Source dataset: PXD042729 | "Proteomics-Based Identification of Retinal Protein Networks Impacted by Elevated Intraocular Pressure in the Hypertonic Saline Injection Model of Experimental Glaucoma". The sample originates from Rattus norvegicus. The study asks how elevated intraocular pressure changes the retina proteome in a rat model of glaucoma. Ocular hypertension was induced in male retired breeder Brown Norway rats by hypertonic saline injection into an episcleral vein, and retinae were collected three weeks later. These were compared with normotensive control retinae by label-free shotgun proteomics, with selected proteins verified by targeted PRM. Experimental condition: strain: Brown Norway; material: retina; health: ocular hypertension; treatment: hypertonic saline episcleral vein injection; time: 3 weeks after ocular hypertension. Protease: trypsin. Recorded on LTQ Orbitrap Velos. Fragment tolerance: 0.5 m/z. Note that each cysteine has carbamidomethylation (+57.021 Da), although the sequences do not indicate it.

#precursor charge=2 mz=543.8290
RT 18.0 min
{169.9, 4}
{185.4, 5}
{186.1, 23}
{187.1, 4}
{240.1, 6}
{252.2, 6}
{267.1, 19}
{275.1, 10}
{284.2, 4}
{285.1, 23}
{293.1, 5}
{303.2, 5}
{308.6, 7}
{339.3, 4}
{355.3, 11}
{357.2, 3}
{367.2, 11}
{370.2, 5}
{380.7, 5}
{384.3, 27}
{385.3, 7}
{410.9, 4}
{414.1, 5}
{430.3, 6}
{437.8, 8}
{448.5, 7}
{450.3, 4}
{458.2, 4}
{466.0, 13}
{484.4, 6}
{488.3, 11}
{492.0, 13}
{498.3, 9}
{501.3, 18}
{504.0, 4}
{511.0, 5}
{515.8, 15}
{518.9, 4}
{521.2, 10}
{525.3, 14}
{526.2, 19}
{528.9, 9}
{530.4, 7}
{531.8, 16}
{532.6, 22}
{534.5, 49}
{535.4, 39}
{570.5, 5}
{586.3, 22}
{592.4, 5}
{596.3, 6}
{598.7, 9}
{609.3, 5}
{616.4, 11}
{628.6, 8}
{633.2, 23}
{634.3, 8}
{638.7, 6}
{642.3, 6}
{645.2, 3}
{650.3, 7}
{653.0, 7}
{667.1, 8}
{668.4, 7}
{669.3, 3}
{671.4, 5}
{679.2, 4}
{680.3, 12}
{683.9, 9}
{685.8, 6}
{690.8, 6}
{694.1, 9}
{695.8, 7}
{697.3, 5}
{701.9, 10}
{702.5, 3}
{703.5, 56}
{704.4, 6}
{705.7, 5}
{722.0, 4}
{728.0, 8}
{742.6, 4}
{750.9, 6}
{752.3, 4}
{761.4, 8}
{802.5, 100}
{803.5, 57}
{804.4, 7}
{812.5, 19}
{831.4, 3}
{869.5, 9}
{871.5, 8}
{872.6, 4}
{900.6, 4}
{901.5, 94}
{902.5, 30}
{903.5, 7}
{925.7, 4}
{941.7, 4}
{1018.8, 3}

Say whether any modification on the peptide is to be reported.
Nope.

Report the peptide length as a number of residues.
11 residues.

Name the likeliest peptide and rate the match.
1) GKVVSDLLGAK (prob. 99%)

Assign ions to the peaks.
275.1,y3 +GAK
501.3,y5 +LL
616.4,y6 +D
703.5,y7 +S
802.5,y8 +V
901.5,y9 +V
515.8,y10++ +K
186.1,b2 +GK
285.1,b3 +V
384.3,b4 +V
586.3,b6 +SD
812.5,b8 +LL
869.5,b9 +G
267.1,b3-H2O
367.2,b4-NH3
671.4,a7
534.5,p-H2O++
385.3,b4 isotope
704.4,y7 isotope
803.5,y8 isotope
902.5,y9 isotope

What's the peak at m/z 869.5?
The ion at m/z 869.5 is b9, corresponding to the first 9 residues (GKVVSDLLG), charge 1+.

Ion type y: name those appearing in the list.
y3, y5, y6, y7, y8, y9 and y10.